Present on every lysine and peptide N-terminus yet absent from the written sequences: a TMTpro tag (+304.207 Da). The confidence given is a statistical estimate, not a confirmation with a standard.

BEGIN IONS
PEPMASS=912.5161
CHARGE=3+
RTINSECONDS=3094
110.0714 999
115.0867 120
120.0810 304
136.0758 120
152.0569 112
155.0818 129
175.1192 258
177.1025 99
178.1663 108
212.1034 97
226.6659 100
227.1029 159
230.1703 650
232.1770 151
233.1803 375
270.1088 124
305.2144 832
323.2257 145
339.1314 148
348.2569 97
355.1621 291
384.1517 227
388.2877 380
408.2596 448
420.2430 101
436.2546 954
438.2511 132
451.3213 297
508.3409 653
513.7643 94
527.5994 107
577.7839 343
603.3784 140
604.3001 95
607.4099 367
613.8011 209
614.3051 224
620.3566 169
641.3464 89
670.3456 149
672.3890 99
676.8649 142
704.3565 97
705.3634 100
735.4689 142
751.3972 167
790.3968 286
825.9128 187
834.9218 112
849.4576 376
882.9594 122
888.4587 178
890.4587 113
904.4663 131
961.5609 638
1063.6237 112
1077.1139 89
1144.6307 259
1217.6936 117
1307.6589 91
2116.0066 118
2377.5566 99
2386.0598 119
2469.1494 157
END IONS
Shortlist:
1. MPFTEKIM(ox)ATPEQVGK 0.90
PTMs: oxidation on M8; Chemical formula: C104[13C]21H206N22[15N]6O34S2; Theoretical neutral mass: 2734.5219 Da; Precursor mass error: +1.7 ppm; Explained intensity: 34%; Cleavages seen: 6 of 15; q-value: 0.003; Protein's organism: Homo sapiens; Neutral mass: 2734.526 Da
Assignments:
451.3213 → y1
508.3409 → y2
607.4099 → y3
735.4689 → y4
961.5609 → y6
436.2546 → b1
408.2596 → a1
355.1621 → int(PEQ)
120.0810 → F immonium
305.2144 → cleaved tag

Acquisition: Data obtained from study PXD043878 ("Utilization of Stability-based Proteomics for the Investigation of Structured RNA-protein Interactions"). Origin (species): Homo sapiens. Sample conditions: strain: LNCaP; material: nuclear lysate. Peptides were generated by digestion with trypsin. Spectra were acquired by HCD fragmentation; the instrument was Orbitrap Exploris 480.